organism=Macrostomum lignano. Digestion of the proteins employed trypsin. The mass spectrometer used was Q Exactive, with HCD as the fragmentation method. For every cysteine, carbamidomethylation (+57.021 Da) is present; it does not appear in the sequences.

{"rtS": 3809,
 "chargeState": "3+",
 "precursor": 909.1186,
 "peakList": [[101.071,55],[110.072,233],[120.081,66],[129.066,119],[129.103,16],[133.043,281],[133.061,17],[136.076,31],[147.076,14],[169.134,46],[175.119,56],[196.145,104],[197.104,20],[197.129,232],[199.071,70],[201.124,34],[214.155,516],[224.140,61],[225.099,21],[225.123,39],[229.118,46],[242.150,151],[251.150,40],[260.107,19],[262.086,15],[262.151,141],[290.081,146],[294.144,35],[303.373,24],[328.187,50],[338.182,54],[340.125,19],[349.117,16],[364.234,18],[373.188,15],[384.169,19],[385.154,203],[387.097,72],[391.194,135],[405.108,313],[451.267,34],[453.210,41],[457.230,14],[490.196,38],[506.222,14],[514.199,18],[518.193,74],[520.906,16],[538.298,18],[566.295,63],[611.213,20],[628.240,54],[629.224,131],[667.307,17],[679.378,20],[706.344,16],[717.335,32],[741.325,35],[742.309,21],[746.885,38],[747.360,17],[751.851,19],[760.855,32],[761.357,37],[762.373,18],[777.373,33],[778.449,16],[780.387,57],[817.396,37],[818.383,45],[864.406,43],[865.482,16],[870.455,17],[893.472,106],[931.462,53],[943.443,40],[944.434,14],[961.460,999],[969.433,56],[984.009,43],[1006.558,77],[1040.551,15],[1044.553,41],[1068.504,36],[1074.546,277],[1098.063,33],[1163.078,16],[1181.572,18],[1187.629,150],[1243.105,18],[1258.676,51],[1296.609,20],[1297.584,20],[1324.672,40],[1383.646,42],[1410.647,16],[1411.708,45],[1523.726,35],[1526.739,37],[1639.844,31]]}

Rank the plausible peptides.
QICEDILDVLDSHLIPSATVDESR
Certainty: 99%

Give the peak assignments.
961.460 y9, 214.155 a2, 405.108 internal CED, 133.043 immonium C(cam), 1074.546 y10, 110.072 immonium H, 385.154 b3-NH3, 242.150 b2, 1187.629 y11, 290.081 internal CE, 262.151 y2, 391.194 y3, 629.224 b5-NH3, 518.193 internal ICED, 387.097 internal CED-H2O, 224.140 b2-H2O, 969.433 b8-H2O, 175.119 y1, 101.071 a1, 338.182 internal SHL, 628.240 b5-H2O, 328.187 internal LDV, 229.118 internal DI, 1411.708 y13, 864.406 y8, 984.009 y18^2, 1383.646 b12-H2O, 453.210 internal LDSH, 943.443 y9-H2O, 251.150 internal HL, 225.123 b2-NH3, 761.357 b13-H2O^2 isotope, 1526.739 y14, 817.396 b14-H2O^2, 1068.504 b9-H2O, 294.144 y5-H2O^2, 741.325 b6-H2O, 451.267 internal SHLI, 201.124 internal TV, 1098.063 y20^2, 777.373 y7, 760.855 b13-H2O^2, 1639.844 y15, 225.099 internal SH, 742.309 b6-NH3, 197.104 internal SH-CO, 1296.609 b11-H2O, 384.169 b3-H2O, 340.125 internal DSH, 514.199 b4-NH3, 364.234 internal HLI, 706.344 y6, 373.188 y3-H2O, 262.086 internal CE-CO, 1040.551 y19^2, 457.230 internal DILD, 944.434 y9-NH3, 506.222 y4